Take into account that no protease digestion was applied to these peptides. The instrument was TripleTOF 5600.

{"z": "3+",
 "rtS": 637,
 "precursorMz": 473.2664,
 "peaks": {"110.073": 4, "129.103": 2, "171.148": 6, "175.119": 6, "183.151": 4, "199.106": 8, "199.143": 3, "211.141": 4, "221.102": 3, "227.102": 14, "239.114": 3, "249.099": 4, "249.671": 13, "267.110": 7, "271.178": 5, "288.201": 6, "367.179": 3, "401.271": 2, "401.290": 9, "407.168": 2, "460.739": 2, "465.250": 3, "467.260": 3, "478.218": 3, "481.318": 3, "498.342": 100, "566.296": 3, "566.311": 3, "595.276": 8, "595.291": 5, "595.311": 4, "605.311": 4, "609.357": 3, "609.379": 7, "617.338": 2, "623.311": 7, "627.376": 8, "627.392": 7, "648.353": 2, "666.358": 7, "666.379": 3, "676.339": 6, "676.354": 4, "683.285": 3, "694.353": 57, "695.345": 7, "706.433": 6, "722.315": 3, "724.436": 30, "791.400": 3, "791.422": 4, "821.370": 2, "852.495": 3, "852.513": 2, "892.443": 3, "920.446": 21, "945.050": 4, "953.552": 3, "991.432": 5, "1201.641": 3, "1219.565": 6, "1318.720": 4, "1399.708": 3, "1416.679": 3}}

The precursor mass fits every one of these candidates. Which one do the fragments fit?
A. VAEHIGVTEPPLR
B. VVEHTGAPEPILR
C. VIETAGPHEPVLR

VVEHTGAPEPILR, candidate B.

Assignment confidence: confident, 99%
What each peak is:
175.119 → y1
288.201 → y2
401.290 → y3
498.342 → y4
249.671 → y4 2+
627.376 → y5
724.436 → y6
852.495 → y8
953.552 → y9
1318.720 → y12
199.143 → b2
465.250 → b4
566.296 → b5
623.311 → b6
694.353 → b7
791.400 → b8
920.446 → b9
271.178 → y2-NH3
481.318 → y4-NH3
609.379 → y5-H2O
706.433 → y6-H2O
1201.641 → y11-H2O
605.311 → b6-H2O
676.339 → b7-H2O
171.148 → a2
666.358 → a7
467.260 → precursor-H2O 3+
199.106 → int(PE-CO)
221.102 → int(HT-H2O)
227.102 → int(PE)
239.114 → int(HT)
249.099 → int(EH-H2O)
267.110 → int(EH)
110.073 → H immonium